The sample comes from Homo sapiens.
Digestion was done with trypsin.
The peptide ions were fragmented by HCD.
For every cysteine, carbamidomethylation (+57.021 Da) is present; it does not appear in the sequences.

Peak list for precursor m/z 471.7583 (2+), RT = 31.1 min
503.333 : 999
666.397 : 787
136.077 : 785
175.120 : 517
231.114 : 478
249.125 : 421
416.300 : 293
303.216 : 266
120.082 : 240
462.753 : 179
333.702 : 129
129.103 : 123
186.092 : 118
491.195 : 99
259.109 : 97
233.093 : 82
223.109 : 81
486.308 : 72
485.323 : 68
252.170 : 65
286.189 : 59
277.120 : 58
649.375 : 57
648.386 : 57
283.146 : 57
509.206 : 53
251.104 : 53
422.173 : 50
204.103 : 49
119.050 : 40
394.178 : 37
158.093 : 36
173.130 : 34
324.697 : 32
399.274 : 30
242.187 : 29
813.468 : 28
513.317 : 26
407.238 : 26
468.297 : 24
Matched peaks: 120.082 = imm. F, 136.077 = imm. Y, 158.093 = y1-NH3, 175.120 = y1, 223.109 = int. YS-CO, 233.093 = int. YS-H2O, 242.187 = int. LK, 249.125 = a2, 251.104 = int. YS, 252.170 = y4^2, 259.109 = b2-H2O, 277.120 = b2, 286.189 = y2-NH3, 303.216 = y2, 324.697 = y5-H2O^2, 333.702 = y5^2, 399.274 = y3-NH3, 407.238 = y6^2, 416.300 = y3, 422.173 = b3-H2O, 462.753 = precursor-H2O^2, 485.323 = y4-H2O, 486.308 = y4-NH3, 503.333 = y4, 509.206 = b4-H2O, 648.386 = y5-H2O, 649.375 = y5-NH3, 666.397 = y5, 813.468 = y6
Possible sequences: {"EFYSLKR": 0.99}
Modified residues: none | Monoisotopic mass: 941.4971 Da | Bond coverage: 6 of 6 | Observed mass: 941.502 Da